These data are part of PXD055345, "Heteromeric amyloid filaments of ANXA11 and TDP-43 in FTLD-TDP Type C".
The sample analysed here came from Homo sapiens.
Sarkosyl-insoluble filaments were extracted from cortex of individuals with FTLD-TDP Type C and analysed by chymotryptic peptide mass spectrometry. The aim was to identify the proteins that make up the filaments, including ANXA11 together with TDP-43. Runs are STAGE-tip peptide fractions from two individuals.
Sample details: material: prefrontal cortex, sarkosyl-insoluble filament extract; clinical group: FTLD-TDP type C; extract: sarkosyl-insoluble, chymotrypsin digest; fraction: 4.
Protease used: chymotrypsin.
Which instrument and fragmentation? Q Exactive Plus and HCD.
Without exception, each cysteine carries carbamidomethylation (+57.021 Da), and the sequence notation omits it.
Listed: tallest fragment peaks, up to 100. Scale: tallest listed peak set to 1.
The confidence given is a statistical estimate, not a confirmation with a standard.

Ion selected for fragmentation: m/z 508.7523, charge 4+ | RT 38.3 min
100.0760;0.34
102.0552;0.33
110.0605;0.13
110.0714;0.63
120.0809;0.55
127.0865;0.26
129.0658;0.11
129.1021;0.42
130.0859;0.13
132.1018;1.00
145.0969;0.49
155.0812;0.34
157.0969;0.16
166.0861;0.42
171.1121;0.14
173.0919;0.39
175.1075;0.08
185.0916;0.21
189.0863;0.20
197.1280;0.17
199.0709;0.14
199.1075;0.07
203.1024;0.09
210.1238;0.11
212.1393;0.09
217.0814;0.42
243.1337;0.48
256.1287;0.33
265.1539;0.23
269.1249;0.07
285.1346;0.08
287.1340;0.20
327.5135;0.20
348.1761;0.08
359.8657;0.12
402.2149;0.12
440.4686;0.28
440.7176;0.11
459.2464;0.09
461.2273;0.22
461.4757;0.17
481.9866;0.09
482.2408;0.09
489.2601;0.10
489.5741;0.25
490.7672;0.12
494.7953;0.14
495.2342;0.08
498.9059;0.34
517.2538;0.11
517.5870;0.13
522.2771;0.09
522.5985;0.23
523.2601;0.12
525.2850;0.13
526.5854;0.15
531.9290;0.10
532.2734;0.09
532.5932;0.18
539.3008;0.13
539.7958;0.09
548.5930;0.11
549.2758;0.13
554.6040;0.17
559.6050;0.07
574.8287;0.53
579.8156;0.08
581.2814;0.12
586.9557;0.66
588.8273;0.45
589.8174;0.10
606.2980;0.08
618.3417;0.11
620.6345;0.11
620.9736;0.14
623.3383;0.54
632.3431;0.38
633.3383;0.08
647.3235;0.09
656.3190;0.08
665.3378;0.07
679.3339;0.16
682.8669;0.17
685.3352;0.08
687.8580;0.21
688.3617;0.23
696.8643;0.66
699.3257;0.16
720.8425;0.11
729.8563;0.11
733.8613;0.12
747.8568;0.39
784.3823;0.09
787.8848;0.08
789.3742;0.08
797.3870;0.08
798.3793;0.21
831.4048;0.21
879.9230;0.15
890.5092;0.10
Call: ATTPSSQKKDTSNHFHVF
Chance of being right: 90%
PTMs: none
Calculated mass: 2030.9810 Da
Error: -0.4 ppm
Observed mass: 2030.980 Da
Matched peaks:
* 110.0714 = immonium H
* 120.0809 = immonium F
* 145.0969 = a2
* 155.0812 = b2-H2O
* 166.0861 = y1
* 173.0919 = b2
* 256.1287 = b3-H2O
* 265.1539 = y2
* 402.2149 = y3
* 440.4686 = y15 4+
* 440.7176 = y15 4+ M+1
* 495.2342 = b14 3+
* 549.2758 = y4
* 554.6040 = y14 3+
* 586.9557 = y15 3+
* 620.6345 = y16 3+
* 620.9736 = y16 3+ M+1
* 784.3823 = b8-NH3
* 787.8848 = y13 2+
* 831.4048 = y14 2+
* 879.9230 = y15 2+